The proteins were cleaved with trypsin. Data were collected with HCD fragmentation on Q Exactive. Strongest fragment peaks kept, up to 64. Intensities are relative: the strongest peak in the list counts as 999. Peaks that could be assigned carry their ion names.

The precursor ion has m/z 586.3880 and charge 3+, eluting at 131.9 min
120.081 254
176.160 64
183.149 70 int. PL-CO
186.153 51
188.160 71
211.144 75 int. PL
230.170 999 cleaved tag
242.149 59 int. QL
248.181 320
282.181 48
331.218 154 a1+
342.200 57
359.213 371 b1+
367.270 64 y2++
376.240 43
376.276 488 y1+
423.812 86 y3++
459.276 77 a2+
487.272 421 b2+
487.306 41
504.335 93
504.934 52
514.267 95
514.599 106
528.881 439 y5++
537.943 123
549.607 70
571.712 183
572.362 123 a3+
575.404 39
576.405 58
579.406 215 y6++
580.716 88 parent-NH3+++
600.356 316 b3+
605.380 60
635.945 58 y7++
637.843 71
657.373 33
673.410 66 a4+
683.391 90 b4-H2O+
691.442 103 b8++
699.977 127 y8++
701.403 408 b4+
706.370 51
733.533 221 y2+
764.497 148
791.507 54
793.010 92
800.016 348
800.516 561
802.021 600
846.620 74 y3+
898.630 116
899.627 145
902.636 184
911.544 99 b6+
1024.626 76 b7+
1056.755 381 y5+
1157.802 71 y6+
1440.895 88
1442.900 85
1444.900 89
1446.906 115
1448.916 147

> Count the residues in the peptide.
Residue count: 9.

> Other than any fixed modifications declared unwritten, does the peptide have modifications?
Yes: a TMT 6/10/11-plex tag on the N-terminus, a TMT 6/10/11-plex tag on K8 and a TMT 6/10/11-plex tag on K9.

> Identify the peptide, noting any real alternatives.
{"(+229.16)-EQLTPLIK(+229.16)K(+229.16)": "99%"}

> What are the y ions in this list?
y1, y2, y3, y5, y6, y7 and y8.